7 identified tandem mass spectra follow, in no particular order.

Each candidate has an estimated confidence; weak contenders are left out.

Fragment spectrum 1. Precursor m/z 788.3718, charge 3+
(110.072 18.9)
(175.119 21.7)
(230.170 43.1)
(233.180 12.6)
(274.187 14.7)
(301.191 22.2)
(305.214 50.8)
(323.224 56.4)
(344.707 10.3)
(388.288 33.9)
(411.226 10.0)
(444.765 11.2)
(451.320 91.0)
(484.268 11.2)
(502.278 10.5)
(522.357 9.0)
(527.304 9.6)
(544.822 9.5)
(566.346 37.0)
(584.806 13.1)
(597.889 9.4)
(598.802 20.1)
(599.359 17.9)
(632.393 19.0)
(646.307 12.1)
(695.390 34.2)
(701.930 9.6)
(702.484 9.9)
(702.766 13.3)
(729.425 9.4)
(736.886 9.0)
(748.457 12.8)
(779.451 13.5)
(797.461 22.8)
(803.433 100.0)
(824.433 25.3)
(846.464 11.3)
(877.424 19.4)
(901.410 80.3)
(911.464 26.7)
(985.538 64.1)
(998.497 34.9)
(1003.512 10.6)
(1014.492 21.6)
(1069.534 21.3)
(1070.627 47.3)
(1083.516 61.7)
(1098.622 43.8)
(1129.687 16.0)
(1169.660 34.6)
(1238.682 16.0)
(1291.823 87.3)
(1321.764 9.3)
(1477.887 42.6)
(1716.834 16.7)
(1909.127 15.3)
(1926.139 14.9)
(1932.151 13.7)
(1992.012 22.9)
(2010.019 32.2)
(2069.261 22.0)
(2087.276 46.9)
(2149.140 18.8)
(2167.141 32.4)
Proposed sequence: (tmtpro)-RAS(ph)SDLS(ph)IASSEEDK(tmtpro)
Probability correct: 0.95
Alternatives: (tmtpro)-RASS(ph)DLS(ph)IASSEEDK(tmtpro), probability 0.05
The site of the modification is ambiguous.
Calculated monoisotopic mass: 2362.0952 Da
Error: -0.7 ppm
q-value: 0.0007
Taxon: Homo sapiens
Neutral mass: 2362.094 Da
Fragment assignments, taking the likeliest candidate: 451.320 = y1 | 566.346 = y2 | 695.390 = y3 | 824.433 = y4 | 911.464 = y5 | 998.497 = y6 | 1069.534 = y7 | 901.410 = b5 | 1014.492 = b6 | 301.191 = b3-98(2+) | 344.707 = b4-98(2+) | 803.433 = b5-98 | 1083.516 = b7-98 | 598.802 = b8-98(2+) | 305.214 = cleaved tag

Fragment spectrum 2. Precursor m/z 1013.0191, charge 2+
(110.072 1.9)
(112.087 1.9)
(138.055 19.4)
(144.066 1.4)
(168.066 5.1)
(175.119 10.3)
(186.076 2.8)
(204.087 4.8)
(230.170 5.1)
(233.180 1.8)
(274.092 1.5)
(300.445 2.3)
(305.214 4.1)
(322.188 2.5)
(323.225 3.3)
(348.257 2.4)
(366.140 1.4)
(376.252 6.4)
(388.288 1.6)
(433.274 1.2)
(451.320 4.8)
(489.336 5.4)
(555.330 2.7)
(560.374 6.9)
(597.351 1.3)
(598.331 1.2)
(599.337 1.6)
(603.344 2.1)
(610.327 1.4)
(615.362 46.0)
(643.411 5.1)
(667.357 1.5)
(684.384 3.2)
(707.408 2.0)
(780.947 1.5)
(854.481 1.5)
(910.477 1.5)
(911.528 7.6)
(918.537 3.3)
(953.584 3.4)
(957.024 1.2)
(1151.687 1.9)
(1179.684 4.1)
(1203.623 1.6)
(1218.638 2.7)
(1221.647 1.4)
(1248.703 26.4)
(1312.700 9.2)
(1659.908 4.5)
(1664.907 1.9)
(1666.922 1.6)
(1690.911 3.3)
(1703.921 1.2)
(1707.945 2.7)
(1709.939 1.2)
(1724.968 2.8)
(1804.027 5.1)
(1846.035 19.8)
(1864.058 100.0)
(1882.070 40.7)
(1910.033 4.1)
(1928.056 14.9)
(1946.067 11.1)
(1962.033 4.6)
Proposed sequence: (tmtpro)-ALAM(ox)PGRPES(ph)PPVFR
Probability correct: 0.99
Alternatives: -
Calculated monoisotopic mass: 2024.0239 Da
Error: -0.1 ppm
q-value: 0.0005
Taxon: Homo sapiens
Neutral mass: 2024.024 Da
Fragment assignments: 175.119 = y1 | 322.188 = y2 | 615.362 = y5 | 376.252 = b1 | 489.336 = b2 | 560.374 = b3 | 707.408 = b4 | 598.331 = y5-17 | 684.384 = y6-98 | 910.477 = y8-98 | 643.411 = b4-64 | 953.584 = b7-64 | 1179.684 = b9-64 | 1312.700 = b10-98 | 348.257 = a1 | 112.087 = imm R-17 | 305.214 = cleaved tag

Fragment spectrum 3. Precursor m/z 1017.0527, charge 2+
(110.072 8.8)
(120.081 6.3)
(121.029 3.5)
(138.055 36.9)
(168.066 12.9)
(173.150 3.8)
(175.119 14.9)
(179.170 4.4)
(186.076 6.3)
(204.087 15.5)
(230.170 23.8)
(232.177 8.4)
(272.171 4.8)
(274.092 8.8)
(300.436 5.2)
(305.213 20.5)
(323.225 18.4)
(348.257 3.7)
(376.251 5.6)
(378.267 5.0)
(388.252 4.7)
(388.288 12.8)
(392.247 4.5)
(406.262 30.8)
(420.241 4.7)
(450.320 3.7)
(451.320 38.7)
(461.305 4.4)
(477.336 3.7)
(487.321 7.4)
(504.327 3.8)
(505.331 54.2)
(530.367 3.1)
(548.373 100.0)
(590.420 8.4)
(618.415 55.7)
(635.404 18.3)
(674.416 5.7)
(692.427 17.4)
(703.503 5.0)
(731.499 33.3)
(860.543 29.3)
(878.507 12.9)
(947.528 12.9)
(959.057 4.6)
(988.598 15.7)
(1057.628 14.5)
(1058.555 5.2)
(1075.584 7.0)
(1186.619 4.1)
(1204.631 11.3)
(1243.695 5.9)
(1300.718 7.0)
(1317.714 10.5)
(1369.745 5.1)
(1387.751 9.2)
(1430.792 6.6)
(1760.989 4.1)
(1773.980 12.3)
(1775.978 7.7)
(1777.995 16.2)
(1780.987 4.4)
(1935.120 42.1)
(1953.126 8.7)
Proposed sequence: (tmtpro)-TVIIEQS(ph)WGSPK(tmtpro)
Probability correct: 0.99
Alternatives: -
Calculated monoisotopic mass: 2032.0891 Da
Error: +0.8 ppm
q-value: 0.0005
Taxon: Homo sapiens
Neutral mass: 2032.091 Da
Fragment assignments: 451.320 = y1 | 548.373 = y2 | 635.404 = y3 | 692.427 = y4 | 878.507 = y5 | 406.262 = b1 | 505.331 = b2 | 618.415 = b3 | 731.499 = b4 | 860.543 = b5 | 988.598 = b6 | 674.416 = y4-18 | 947.528 = y6-98 | 1075.584 = y7-98 | 1204.631 = y8-98 | 1317.714 = y9-98 | 1430.792 = y10-98 | 487.321 = b2-18 | 1057.628 = b7-98 | 1243.695 = b8-98 | 1300.718 = b9-98 | 1387.751 = b10-98 | 378.267 = a1 | 477.336 = a2 | 590.420 = a3 | 703.503 = a4 | 305.213 = cleaved tag

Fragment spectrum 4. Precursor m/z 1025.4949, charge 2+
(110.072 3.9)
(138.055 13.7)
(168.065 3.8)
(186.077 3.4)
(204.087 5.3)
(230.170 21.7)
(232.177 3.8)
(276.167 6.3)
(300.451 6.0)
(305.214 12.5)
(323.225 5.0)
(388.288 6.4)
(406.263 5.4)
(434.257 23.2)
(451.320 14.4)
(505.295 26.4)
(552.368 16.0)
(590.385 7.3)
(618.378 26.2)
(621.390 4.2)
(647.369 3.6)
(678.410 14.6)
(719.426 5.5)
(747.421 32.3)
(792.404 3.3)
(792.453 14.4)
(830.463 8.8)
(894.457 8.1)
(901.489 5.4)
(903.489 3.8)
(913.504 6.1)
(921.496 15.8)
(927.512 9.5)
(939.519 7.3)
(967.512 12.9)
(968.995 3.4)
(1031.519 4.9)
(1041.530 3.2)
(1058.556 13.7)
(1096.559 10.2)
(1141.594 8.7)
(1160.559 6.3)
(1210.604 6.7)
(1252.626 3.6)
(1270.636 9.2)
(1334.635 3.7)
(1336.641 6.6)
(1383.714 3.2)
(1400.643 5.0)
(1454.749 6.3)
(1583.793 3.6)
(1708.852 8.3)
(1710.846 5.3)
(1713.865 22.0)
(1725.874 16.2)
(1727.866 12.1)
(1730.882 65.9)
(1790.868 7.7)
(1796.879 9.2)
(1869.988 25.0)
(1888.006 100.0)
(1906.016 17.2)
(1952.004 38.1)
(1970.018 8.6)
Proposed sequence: (tmtpro)-EAIEM(ox)HENGS(ph)TK(tmtpro)
Probability correct: 0.99
Alternatives: -
Calculated monoisotopic mass: 2048.9735 Da
Error: +0.8 ppm
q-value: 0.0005
Taxon: Homo sapiens
Neutral mass: 2048.975 Da
Fragment assignments: 451.320 = y1 | 552.368 = y2 | 434.257 = b1 | 505.295 = b2 | 618.378 = b3 | 747.421 = b4 | 894.457 = b5 | 1031.519 = b6 | 1160.559 = b7 | 621.390 = y3-98 | 678.410 = y4-98 | 792.453 = y5-98 | 921.496 = y6-98 | 1058.556 = y7-98 | 1334.635 = y9-98 | 830.463 = b5-64 | 967.512 = b6-64 | 1096.559 = b7-64 | 1210.604 = b8-64 | 1400.643 = b10-98 | 406.263 = a1 | 590.385 = a3 | 719.426 = a4 | 110.072 = imm H | 305.214 = cleaved tag

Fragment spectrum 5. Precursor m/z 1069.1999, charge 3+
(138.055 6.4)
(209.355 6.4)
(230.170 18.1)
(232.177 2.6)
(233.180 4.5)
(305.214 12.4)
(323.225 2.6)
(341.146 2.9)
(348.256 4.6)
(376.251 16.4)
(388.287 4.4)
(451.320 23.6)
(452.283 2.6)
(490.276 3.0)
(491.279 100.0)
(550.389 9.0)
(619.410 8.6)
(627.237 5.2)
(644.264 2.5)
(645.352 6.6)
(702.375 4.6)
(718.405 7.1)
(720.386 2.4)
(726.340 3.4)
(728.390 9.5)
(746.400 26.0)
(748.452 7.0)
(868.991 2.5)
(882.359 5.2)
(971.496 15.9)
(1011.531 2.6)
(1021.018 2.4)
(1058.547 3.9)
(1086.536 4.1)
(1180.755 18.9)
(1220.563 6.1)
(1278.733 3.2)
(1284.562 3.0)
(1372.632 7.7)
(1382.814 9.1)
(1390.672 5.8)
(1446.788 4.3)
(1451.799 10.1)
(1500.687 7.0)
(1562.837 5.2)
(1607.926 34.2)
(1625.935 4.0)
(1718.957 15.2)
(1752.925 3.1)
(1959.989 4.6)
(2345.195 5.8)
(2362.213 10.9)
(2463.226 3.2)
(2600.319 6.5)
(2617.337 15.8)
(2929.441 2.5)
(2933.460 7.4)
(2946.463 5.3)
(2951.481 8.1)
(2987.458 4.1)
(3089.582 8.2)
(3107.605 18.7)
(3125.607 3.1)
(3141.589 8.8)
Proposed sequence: (tmtpro)-ADPGTPENGNDQPQSDK(tmtpro)ES(ph)VK(tmtpro)
Probability correct: 0.99
Alternatives: -
Calculated monoisotopic mass: 3204.5758 Da
Error: +0.7 ppm
Taxon: Homo sapiens
Neutral mass: 3204.578 Da
Fragment assignments: 451.320 = y1 | 550.389 = y2 | 1278.733 = y5 | 376.251 = b1 | 491.279 = b2 | 645.352 = b4 | 746.400 = b5 | 1086.536 = b8 | 1372.632 = b11 | 1500.687 = b12 | 619.410 = y3-98 | 748.452 = y4-98 | 1180.755 = y5-98 | 1382.814 = y7-98 | 1607.926 = y9-98 | 2362.213 = y16-98 | 2617.337 = y19-98 | 728.390 = b5-18 | 348.256 = a1 | 718.405 = a5 | 1058.547 = a8 | 341.146 = int PEN | 627.237 = int PENGND | 305.214 = cleaved tag

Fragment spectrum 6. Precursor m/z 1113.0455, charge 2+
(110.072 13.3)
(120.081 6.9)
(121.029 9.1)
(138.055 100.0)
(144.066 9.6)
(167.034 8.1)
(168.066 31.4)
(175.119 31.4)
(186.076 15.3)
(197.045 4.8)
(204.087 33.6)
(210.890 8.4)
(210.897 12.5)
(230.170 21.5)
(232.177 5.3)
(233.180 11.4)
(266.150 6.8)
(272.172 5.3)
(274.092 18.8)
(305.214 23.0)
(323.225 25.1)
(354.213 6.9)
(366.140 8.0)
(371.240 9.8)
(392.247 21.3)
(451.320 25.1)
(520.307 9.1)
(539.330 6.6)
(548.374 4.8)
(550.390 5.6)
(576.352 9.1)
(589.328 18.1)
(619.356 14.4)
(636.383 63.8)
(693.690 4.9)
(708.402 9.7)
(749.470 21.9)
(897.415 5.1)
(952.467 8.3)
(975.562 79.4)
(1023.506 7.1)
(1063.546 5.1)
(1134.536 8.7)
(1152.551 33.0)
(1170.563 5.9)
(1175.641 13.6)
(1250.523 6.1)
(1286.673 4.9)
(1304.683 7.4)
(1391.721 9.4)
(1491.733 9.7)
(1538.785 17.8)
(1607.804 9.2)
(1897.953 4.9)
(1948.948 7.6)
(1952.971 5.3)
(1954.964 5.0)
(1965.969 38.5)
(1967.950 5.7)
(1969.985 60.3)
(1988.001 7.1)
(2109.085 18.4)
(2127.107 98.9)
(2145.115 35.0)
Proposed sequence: (tmtpro)-SQS(ph)FSEAEPQLPPAPVR picked at isotope +1
Probability correct: 0.90
Alternatives: -
Calculated monoisotopic mass: 2223.0898 Da
Neutral mass: 2224.076 Da (M+1 peak)
Fragment assignments: 175.119 = y1 | 371.240 = y3 | 539.330 = y5 | 636.383 = y6 | 749.470 = y7 | 392.247 = b1 | 520.307 = b2 | 1250.523 = b8 | 354.213 = y3-17 | 619.356 = y6-17 | 1286.673 = y12-17 | 589.328 = b3-98 | 952.467 = b6-98 | 1023.506 = b7-98 | 1152.551 = b8-98 | 266.150 = int PPA | 120.081 = imm F | 305.214 = cleaved tag

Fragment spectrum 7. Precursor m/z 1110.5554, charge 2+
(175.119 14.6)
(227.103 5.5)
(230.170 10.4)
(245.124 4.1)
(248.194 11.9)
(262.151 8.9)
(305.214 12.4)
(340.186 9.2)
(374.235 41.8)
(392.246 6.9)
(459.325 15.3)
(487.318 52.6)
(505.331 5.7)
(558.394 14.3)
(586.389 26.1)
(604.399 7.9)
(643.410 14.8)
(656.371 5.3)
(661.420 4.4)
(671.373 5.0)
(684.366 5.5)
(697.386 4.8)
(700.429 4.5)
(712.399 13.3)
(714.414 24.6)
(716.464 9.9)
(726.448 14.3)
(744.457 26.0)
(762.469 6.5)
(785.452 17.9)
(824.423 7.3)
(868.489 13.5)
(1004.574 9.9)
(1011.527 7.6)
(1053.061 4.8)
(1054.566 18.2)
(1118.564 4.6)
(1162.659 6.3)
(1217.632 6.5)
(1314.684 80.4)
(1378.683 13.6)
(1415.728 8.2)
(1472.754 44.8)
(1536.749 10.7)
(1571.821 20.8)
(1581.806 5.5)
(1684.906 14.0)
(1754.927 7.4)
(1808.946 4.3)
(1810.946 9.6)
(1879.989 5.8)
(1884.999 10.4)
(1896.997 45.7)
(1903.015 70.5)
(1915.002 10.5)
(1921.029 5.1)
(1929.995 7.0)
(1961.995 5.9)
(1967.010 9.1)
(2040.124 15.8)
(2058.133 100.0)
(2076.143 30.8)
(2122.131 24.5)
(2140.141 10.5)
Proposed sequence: (tmtpro)-S(ph)LVGTPYWM(ox)APELISR
Probability correct: 0.98
Alternatives: -
Calculated monoisotopic mass: 2219.1022 Da
Error: -2.7 ppm
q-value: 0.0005
Taxon: Homo sapiens
Neutral mass: 2219.096 Da
Fragment assignments: 175.119 = y1 | 262.151 = y2 | 714.414 = y6 | 785.452 = y7 | 1118.564 = y9 | 1378.683 = y11 | 1536.749 = y13 | 684.366 = b3 | 245.124 = y2-17 | 697.386 = y6-17 | 868.489 = y8-64 | 1054.566 = y9-64 | 1217.632 = y10-64 | 1314.684 = y11-64 | 1415.728 = y12-64 | 1472.754 = y13-64 | 1571.821 = y14-64 | 1684.906 = y15-64 | 487.318 = b2-98 | 586.389 = b3-98 | 643.410 = b4-98 | 744.457 = b5-98 | 824.423 = b5-18 | 1004.574 = b7-98 | 656.371 = a3 | 340.186 = int PEL | 305.214 = cleaved tag

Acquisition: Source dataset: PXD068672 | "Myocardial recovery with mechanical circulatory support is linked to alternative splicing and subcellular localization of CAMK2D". Sample source (organism): Homo sapiens. Protease used: trypsin. The instrument was Q Exactive HF-X. Where isotope peaks gave a fragment's charge, it was converted to its singly charged m/z.